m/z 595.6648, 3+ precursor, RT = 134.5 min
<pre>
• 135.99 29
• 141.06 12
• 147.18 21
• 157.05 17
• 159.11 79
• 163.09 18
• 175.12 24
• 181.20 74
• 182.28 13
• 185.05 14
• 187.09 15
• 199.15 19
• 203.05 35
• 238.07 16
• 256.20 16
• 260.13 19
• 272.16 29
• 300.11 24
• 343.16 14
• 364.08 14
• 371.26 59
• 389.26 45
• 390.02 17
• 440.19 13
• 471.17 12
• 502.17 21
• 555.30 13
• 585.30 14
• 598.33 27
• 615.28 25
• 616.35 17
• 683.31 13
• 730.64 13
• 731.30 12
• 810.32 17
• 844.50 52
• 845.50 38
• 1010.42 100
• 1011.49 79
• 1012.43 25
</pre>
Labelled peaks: 147.18 -> y1 +K, 260.13 -> y2 +L, 389.26 -> y3 +E, 615.28 -> y5 +LL, 844.50 -> y7 +ND, 203.05 -> b2 +TT, 471.17 -> b9(2+), 185.05 -> b2-18, 555.30 -> b5-18, 175.12 -> a2, 371.26 -> b3-18 or y3-18, 502.17 -> b4 or y4, 159.11 -> imm W
Likeliest peptide: TTWIAPGTLNDLLELK
Probability: 99%
PTMs: none
Elemental formula: C82H133N19O25
Theoretical neutral mass: 1783.9720 Da
Explained intensity: 38%
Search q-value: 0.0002
Source protein: Aldehyde oxidase 3 (Aox3, G3X982)
Measured neutral mass: 1783.973 Da

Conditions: Organism: Mus musculus. Enzyme: trypsin. Fragments were measured at unit resolution, so match them within 0.5 m/z.